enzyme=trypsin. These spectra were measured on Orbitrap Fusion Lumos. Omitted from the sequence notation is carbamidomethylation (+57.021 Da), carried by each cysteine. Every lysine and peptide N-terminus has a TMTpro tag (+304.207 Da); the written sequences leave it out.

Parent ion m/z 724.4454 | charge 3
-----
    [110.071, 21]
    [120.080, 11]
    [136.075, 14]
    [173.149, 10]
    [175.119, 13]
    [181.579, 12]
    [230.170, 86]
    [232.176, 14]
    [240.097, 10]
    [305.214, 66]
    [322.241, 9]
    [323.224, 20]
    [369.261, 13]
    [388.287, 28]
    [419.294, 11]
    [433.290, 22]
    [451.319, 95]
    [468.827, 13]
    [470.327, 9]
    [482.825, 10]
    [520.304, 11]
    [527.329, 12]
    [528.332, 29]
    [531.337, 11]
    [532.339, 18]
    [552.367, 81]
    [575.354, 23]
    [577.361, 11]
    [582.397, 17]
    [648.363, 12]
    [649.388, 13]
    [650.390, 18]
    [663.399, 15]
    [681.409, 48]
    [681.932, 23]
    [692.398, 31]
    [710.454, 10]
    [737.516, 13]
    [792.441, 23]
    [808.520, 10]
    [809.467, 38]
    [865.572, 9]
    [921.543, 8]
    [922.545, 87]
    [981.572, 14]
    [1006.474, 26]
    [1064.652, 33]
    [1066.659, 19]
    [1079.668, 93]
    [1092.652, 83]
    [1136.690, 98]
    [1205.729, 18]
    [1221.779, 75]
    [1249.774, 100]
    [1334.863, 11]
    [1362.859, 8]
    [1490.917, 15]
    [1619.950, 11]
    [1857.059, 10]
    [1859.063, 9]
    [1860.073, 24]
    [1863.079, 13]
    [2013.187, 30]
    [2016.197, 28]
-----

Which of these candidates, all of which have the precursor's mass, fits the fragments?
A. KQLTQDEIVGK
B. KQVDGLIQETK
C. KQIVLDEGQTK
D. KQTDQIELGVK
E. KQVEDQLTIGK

B, KQVDGLIQETK. b and y ion matches: 5 for A, 18 for B, 7 for C, 6 for D and 6 for E.

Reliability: secure, 99%
Interpreted peaks: intact tag (305.214), b(1)²⁺ (369.261), b(2)²⁺ (433.290), y(1) (451.319), b(3)²⁺ (482.825), b(4)-H2O²⁺ (531.337), y(2) (552.367), y(3)-H2O (663.399), y(3) (681.409), b(7)²⁺ (681.932), b(1) (737.516), y(4)-NH3 (792.441), y(4) (809.467), b(2) (865.572), y(5) (922.545), b(4) (1079.668), y(7) (1092.652), b(5) (1136.690), a(6) (1221.779), b(6) (1249.774), a(7) (1334.863), b(7) (1362.859), b(8) (1490.917), b(9) (1619.950)